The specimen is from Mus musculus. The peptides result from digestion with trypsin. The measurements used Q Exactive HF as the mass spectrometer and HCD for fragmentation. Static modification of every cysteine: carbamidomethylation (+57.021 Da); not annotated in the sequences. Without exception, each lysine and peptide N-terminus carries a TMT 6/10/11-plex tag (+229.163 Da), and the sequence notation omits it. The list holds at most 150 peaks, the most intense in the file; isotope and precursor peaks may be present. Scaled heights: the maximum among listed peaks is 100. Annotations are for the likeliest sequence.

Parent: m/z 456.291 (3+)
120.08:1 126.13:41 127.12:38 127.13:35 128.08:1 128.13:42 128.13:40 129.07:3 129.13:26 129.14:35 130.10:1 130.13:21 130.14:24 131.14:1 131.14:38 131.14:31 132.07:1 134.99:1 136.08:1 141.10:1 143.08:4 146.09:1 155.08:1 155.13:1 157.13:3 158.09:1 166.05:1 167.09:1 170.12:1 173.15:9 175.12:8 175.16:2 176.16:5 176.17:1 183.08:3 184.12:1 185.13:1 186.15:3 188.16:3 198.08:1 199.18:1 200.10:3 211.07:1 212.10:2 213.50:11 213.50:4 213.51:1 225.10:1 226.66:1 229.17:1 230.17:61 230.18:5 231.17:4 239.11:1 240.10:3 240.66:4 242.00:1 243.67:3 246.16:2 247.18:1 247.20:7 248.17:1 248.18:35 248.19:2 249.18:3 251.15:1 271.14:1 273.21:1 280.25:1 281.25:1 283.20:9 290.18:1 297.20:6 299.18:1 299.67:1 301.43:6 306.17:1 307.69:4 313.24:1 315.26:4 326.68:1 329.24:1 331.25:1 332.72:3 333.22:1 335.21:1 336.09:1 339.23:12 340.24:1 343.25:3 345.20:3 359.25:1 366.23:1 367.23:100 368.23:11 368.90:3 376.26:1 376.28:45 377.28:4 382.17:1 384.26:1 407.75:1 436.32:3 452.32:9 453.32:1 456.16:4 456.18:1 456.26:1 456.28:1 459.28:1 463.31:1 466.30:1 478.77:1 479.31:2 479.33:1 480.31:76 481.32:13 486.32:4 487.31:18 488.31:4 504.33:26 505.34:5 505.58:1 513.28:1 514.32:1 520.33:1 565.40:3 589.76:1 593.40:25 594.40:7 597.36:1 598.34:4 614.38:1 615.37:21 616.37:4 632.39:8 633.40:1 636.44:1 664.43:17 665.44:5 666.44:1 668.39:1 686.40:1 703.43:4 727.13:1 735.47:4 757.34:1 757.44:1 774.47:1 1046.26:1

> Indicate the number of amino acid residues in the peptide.
It has 8 residues.

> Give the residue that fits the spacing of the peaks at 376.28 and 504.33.
The distance between the peaks is 128.05, which fits the residue mass of glutamine (Q), 128.06.

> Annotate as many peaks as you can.
126.13 tag reporter, 127.12 tag reporter, 127.13 tag reporter, 128.13 tag reporter, 128.13 tag reporter, 129.13 tag reporter, 129.14 tag reporter, 130.13 tag reporter, 130.14 tag reporter, 131.14 tag reporter, 131.14 tag reporter, 131.14 tag reporter, 143.08 int AA, 157.13 int LA-CO, 184.12 b1++, 185.13 int LA, 200.10 int AQ, 230.17 intact tag, 231.17 intact tag isotope, 240.66 b2++, 271.14 int AAQ, 297.20 b3++, 332.72 b4++, 333.22 b4++ isotope, 339.23 a1, 340.24 a1 isotope, 359.25 y1-NH3, 367.23 b1, 368.23 b1 isotope, 376.28 y1, 377.28 y1 isotope, 452.32 a2, 453.32 a2 isotope, 480.31 b2, 481.32 b2 isotope, 486.32 y2-H2O, 487.31 y2-NH3, 488.31 y2-NH3 isotope, 504.33 y2, 505.34 y2 isotope, 565.40 a3, 593.40 b3, 594.40 b3 isotope, 614.38 y3-H2O, 615.37 y3-NH3, 616.37 y3-NH3 isotope, 632.39 y3, 633.40 y3 isotope, 636.44 a4, 664.43 b4, 665.44 b4 isotope, 666.44 b4 2nd isotope, 686.40 y4-NH3, 703.43 y4, 735.47 b5, 757.44 y5-NH3, 774.47 y5

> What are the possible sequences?
HLLAAQQK - secure